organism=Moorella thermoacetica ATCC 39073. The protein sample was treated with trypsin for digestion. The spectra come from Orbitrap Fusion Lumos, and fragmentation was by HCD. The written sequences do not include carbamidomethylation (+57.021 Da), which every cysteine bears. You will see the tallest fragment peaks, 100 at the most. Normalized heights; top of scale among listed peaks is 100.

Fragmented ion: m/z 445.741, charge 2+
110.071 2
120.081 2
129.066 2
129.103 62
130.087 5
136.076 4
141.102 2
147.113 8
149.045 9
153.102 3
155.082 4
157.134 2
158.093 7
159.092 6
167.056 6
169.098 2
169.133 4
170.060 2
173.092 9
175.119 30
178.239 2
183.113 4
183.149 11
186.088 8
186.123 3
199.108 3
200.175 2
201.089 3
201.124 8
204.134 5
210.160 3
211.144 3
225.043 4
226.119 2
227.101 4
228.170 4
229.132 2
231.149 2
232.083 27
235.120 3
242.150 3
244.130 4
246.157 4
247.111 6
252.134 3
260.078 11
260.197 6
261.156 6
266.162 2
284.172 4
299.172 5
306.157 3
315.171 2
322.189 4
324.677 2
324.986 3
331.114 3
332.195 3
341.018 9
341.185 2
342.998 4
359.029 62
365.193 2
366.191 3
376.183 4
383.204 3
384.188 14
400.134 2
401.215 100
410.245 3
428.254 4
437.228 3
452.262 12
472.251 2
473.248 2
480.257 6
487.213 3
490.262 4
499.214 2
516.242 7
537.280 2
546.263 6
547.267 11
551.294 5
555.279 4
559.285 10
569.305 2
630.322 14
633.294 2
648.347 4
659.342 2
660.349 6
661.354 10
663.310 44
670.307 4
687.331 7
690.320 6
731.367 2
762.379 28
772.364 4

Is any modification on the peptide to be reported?
No, none to report.

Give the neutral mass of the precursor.
M = (m/z − 1.00728) × 2 = 889.467 Da.

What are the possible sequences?
KVFDPER - firm, 99%

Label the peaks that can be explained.
imm F at 120.081 | y1-NH3 at 158.093 | y1 at 175.119 | a2 at 200.175 | b2-H2O at 210.160 | b2-NH3 at 211.144 | b2 at 228.170 | y3-H2O at 383.204 | y3-NH3 at 384.188 | y3 at 401.215 | precursor-NH3^2 at 437.228 | b4 at 490.262 | y4-NH3 at 499.214 | y4 at 516.242 | b5-H2O at 569.305 | y5 at 663.310 | y6 at 762.379

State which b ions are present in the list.
b2 and b4.

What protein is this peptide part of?
3-isopropylmalate dehydratase large subunit (leuC, Q2RG98), residues 53 to 59; number of other genes with the same peptide: 2.

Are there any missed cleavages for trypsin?
Number missed: 1, directly after K1.